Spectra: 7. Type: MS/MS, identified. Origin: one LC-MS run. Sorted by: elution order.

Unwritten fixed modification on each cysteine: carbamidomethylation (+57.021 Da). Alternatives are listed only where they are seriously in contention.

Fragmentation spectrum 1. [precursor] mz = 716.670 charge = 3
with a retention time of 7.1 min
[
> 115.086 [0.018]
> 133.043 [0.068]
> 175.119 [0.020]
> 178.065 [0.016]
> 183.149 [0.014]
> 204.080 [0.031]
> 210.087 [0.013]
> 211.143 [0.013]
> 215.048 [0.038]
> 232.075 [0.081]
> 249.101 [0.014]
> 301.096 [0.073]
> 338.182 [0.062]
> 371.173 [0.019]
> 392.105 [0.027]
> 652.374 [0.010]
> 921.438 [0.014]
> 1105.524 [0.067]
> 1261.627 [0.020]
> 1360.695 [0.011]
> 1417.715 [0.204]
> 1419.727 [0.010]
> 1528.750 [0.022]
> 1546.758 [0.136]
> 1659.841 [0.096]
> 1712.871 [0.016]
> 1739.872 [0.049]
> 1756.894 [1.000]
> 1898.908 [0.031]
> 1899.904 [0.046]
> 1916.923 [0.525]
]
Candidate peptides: {"ACCPLEGVRPSPQQTEYR": 0.99}
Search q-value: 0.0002; Order not shown by the fragments: A1-C2, P10-S11, P12-E16
Labelled peaks:
133.043: Imm-C(cam)
175.119: y1+
183.149: int PL-CO
204.080: a2+
211.143: int PL
232.075: b2+
338.182: y2+
371.173: int CPL
392.105: b3+
652.374: int PLEGVR
921.438: y7+
1105.524: y9+
1261.627: y10+
1360.695: y11+
1417.715: y12+
1528.750: y13-H2O+
1546.758: y13+
1659.841: y14+
1739.872: y15-NH3+
1756.894: y15+
1898.908: y16-H2O+
1899.904: y16-NH3+
1916.923: y16+

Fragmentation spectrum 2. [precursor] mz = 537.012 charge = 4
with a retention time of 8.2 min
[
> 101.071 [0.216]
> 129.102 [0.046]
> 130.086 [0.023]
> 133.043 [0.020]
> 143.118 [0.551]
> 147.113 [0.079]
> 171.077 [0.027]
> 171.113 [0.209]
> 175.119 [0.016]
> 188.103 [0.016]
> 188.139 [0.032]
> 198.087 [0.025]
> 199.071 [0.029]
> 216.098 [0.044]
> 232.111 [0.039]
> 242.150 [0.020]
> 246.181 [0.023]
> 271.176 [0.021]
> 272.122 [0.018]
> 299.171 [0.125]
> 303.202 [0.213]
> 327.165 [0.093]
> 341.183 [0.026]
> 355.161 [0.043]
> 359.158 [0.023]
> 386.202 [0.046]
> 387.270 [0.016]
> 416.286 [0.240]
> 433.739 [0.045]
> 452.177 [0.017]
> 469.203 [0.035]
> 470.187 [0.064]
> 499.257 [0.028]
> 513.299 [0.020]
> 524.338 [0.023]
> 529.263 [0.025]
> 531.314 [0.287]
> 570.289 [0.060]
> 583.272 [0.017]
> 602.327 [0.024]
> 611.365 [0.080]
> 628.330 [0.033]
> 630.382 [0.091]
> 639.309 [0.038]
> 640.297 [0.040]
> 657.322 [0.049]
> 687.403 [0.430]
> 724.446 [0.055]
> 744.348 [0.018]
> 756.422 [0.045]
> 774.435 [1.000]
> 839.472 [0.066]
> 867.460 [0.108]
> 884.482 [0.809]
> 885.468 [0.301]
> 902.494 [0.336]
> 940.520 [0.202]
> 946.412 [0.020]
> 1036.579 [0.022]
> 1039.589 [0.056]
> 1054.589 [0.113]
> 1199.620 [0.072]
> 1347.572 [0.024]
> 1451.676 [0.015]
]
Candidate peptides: {"KPTDGASSSNCVTDISHLVR with an M+1 precursor": 0.90}
Order not shown by the fragments: K1-P2, T3-G5, S9-N10, L18-V19
Labelled peaks:
133.043: Imm-C(cam)
175.119: y1+
242.150: y6+++
387.270: y3+
499.257: b5+
524.338: y4+
570.289: b6+
611.365: y5+
639.309: b7-H2O+
640.297: y18+++
657.322: b7+
724.446: y6+
744.348: b8+
839.472: y7+
940.520: y8+
1039.589: y9+
1199.620: y10+

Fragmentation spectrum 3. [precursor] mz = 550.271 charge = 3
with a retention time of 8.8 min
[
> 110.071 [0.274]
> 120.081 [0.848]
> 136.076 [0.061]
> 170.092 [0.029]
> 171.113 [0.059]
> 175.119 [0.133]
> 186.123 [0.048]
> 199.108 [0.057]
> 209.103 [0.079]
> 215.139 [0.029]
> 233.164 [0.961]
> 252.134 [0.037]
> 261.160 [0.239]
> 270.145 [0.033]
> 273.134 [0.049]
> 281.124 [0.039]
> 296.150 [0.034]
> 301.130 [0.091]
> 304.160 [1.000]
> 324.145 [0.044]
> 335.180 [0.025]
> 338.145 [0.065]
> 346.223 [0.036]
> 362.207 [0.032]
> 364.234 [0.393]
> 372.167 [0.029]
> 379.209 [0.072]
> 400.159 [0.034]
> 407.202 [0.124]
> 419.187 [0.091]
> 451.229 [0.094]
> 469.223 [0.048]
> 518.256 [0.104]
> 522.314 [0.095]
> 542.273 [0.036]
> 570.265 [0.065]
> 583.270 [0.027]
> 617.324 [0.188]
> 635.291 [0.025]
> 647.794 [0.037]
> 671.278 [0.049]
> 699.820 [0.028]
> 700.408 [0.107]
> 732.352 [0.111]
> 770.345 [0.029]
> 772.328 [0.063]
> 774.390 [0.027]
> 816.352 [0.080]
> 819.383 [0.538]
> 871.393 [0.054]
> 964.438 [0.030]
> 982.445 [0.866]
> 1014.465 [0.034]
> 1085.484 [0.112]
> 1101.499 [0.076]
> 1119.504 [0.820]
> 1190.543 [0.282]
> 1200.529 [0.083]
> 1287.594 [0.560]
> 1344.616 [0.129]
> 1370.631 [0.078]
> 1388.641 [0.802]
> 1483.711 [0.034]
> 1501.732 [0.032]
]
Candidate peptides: {"FITPAHYSDVVDER": 0.99}
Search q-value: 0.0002; Order not shown by the fragments: none
Labelled peaks:
110.071: Imm-H
120.081: Imm-F
136.076: Imm-Y
171.113: int TP-CO
175.119: y1+
199.108: int TP
209.103: int AH
215.139: int IT
233.164: a2+
252.134: int TPA-H2O
261.160: b2+
270.145: int TPA
273.134: int HY-CO
301.130: int HY
304.160: y2+
362.207: b3+
372.167: int AHY
407.202: int TPAH
419.187: y3+
518.256: y4+
617.324: y5+
635.291: y11-H2O++
671.278: int PAHYSD
732.352: y6+
819.383: y7+
964.438: y8-H2O+
982.445: y8+
1014.465: b9-H2O+
1101.499: y9-H2O+
1119.504: y9+
1190.543: y10+
1287.594: y11+
1370.631: y12-H2O+
1388.641: y12+
1483.711: y13-H2O+
1501.732: y13+

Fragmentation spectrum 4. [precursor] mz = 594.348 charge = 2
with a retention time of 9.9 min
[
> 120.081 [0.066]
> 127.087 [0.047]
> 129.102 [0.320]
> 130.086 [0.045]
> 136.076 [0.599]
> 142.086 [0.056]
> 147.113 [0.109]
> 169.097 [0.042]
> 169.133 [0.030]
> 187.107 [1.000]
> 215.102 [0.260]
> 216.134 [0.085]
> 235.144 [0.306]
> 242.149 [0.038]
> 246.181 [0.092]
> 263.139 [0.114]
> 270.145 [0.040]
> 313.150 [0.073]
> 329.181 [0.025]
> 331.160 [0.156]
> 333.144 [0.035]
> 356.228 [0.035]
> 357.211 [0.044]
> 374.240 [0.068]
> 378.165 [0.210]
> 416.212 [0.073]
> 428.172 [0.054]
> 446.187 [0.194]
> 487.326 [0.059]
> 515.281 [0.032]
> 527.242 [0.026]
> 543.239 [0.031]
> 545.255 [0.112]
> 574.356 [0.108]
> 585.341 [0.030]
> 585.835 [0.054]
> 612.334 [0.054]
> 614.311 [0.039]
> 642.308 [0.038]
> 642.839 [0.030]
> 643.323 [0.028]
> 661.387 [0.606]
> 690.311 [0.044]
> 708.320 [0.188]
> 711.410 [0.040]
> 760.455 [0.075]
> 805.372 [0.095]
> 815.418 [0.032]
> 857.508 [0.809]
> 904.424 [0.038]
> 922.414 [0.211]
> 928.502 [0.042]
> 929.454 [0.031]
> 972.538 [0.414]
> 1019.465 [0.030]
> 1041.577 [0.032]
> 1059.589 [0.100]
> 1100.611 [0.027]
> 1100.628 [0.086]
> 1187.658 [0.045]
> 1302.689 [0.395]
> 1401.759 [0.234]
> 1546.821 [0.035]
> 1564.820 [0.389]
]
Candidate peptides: {"KSDLEIELLK": 0.90}
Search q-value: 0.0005; Order not shown by the fragments: L4-E7
Labelled peaks:
129.102: y1-H2O+
130.086: y1-NH3+
147.113: y1+
216.134: b2+
313.150: b3-H2O+
331.160: b3+
585.341: precursor-H2O++
585.835: precursor-NH3++
815.418: b7+
928.502: b8+
1041.577: b9+
1059.589: y9+

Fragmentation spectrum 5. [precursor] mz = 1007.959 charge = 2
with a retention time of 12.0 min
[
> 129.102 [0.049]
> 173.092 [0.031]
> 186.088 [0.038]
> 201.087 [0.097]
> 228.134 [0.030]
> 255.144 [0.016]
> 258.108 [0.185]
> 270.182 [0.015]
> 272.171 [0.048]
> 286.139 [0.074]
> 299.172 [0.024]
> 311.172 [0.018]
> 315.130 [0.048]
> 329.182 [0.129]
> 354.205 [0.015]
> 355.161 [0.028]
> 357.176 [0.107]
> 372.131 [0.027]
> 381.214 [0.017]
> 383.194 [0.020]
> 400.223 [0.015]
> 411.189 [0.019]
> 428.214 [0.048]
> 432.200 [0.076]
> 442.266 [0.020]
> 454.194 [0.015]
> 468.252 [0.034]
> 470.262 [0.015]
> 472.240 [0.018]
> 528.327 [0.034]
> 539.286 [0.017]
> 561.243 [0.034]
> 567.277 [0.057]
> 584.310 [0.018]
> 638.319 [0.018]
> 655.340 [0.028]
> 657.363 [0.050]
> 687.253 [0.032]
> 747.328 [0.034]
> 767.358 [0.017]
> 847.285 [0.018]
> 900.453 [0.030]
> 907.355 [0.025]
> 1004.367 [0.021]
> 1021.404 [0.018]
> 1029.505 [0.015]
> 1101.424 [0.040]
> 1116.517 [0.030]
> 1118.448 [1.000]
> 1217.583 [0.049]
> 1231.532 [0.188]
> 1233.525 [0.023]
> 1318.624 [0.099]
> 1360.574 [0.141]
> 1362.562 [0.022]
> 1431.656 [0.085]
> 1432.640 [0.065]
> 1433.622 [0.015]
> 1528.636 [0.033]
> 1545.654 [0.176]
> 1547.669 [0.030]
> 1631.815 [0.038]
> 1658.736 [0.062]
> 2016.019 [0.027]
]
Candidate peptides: {"AEGVINAEIPNCWECPR": 0.99}
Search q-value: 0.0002; Order not shown by the fragments: A1-E2, N6-A7, P16-R17
Labelled peaks:
173.092: a2+
186.088: int NA
201.087: b2+
228.134: int IN
255.144: y2-NH3+
258.108: b3+
270.182: int GVI
272.171: y2+
286.139: int EGV
299.172: int INA
315.130: int NAE
329.182: a4+
357.176: b4+
372.131: int PNC
428.214: int INAE
432.200: y3+
442.266: a5+
470.262: b5+
561.243: y4+
567.277: b6-NH3+
638.319: b7-NH3+
655.340: b7+
687.253: int PNCWE
747.328: y5+
767.358: b8-NH3+
847.285: int PNCWEC
907.355: y6+
1004.367: y7-NH3+
1021.404: y7+
1101.424: y8-NH3+
1118.448: y8+
1231.532: y9+
1360.574: y10+
1528.636: y12-NH3+
1545.654: y12+
1658.736: y13+

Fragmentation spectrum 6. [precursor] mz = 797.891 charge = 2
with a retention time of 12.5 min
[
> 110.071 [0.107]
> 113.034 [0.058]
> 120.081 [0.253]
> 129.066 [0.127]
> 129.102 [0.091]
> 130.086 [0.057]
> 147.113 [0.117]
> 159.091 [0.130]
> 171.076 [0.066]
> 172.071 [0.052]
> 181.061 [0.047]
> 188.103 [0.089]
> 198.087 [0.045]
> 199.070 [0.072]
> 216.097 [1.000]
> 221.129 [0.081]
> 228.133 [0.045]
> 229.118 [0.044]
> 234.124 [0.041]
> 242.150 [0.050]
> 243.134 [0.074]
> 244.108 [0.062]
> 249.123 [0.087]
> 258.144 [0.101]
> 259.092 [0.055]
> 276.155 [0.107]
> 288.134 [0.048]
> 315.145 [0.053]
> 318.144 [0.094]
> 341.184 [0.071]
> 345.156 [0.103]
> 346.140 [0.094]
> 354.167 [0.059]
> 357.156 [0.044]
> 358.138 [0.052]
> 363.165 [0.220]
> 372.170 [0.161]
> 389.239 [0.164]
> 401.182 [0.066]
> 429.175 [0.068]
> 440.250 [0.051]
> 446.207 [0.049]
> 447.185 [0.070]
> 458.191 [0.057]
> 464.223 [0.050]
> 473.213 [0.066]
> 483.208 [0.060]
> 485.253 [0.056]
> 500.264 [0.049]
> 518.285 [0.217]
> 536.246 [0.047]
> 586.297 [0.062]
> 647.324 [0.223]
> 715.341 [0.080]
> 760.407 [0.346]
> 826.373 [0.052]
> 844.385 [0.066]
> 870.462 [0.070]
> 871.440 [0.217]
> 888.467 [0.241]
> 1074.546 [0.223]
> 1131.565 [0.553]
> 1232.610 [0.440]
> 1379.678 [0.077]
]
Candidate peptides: {"TNFTGWQLEELEK": 0.99}
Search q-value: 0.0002; Order not shown by the fragments: T1-N2
Labelled peaks:
120.081: Imm-F
129.102: y1-H2O+
130.086: y1-NH3+
147.113: y1+
159.091: Imm-W
188.103: a2+
198.087: b2-H2O+
199.070: b2-NH3+
216.097: b2+
221.129: int FT-CO
242.150: int QL
243.134: int LE
244.108: int GW
249.123: int FT
258.144: y2-H2O+
259.092: int EE
276.155: y2+
315.145: int WQ
345.156: b3-H2O+
346.140: b3-NH3+
363.165: b3+
389.239: y3+
446.207: b4-H2O+
447.185: b4-NH3+
473.213: int TGWQ
485.253: int GWQL
518.285: y4+
647.324: y5+
760.407: y6+
870.462: y7-H2O+
871.440: y7-NH3+
888.467: y7+
1074.546: y8+
1131.565: y9+
1232.610: y10+
1379.678: y11+

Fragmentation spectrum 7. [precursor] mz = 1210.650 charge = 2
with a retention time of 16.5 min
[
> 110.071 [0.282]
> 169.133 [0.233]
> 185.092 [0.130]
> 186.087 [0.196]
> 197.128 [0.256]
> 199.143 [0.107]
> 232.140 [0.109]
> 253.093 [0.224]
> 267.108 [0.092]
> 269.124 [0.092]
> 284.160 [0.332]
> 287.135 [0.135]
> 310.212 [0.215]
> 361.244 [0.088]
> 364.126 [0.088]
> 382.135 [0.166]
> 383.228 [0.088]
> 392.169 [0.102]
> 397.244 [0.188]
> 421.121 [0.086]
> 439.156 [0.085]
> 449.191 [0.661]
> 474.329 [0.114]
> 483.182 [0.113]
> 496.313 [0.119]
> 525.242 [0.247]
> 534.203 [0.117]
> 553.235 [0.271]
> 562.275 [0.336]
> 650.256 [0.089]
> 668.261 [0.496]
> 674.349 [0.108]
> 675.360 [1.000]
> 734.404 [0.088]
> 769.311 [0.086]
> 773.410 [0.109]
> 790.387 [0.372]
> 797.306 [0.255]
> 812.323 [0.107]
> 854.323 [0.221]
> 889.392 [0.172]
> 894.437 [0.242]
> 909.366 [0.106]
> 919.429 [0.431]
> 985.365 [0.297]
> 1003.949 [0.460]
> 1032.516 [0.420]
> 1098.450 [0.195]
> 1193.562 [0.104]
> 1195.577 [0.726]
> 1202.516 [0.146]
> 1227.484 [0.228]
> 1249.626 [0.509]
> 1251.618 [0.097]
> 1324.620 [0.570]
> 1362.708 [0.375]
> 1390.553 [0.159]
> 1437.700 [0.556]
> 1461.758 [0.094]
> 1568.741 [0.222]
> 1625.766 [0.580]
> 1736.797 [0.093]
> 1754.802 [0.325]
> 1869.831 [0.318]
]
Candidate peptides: {"VVSPVLSGGYVLGGGAICMELLTK": 0.90}
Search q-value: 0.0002; Order not shown by the fragments: S3-P4, V5-Y10, G13-I17, M19-E20, L22-K24
Labelled peaks:
199.143: b2+
361.244: y3+
383.228: b4+
474.329: y4+
734.404: y6+
894.437: y7+
1249.626: y12+
1362.708: y13+
1461.758: y14+
Probable second peptide in the scan: GQTEHDEGMLEYLEDIIGCGR (2+, m/z 1211.54): b2+ 186.087, y2+ 232.140, b3+ 287.135, y3+ 392.169, y4+ 449.191, b5+ 553.235, y5+ 562.275, b6+ 668.261, y6+ 675.360, y7+ 790.387, b7+ 797.306, b8+ 854.323, y8+ 919.429, b9+ 985.365, y9+ 1032.516, b10+ 1098.450, y10+ 1195.577, b11+ 1227.484, y11+ 1324.620, b12+ 1390.553, y12+ 1437.700, y13+ 1568.741, y14+ 1625.766, y15+ 1754.802, y16+ 1869.831

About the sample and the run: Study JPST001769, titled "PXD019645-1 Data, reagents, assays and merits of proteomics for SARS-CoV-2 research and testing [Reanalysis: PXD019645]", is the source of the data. The data also served to build spectral libraries for DIA and PRM assays of SARS-CoV-2 proteins. The proteins underwent trypsin digestion. Source instrument: Orbitrap Fusion Lumos.